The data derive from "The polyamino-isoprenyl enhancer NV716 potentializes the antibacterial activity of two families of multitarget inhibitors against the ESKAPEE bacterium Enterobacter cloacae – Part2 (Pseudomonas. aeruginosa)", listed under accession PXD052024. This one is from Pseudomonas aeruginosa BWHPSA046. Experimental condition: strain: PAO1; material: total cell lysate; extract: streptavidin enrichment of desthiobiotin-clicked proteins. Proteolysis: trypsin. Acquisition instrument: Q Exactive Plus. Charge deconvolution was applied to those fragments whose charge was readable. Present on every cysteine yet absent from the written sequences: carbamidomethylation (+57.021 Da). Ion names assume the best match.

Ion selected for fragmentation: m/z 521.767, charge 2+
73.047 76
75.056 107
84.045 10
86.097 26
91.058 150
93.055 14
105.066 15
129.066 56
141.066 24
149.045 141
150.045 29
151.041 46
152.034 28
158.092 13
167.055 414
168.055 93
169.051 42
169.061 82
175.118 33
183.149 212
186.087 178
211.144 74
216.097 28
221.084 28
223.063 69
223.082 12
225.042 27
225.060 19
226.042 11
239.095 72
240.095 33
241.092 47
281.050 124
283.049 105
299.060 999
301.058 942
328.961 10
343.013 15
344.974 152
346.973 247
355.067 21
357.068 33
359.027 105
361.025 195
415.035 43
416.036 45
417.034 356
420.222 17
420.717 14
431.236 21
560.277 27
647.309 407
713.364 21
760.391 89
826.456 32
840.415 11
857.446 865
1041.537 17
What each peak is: 175.118: y1 +R | 431.236: y3 +QQ | 560.277: y4 +E | 647.309: y5 +S | 760.391: y6 +I | 857.446: y7 +P | 186.087: b2 +GQ | 840.415: y7-NH3 | 420.222: y7-H2O(2+) | 420.717: y7-NH3(2+) | 169.061: b2-NH3 | 158.092: a2 | 84.045: Imm-E-H2O | 86.097: Imm-L/I
Interpretation: GQPISEQQR
Probability: 0.99
PTMs: none; Backbone bonds with an ion: 6 of 8; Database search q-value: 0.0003; From protein: Cytochrome c551 peroxidase (ccpA, P14532); Position in protein: 46-54; Organism: Pseudomonas aeruginosa; Measured neutral mass: 1041.519 Da; Residues the ladder does not order: G1-Q2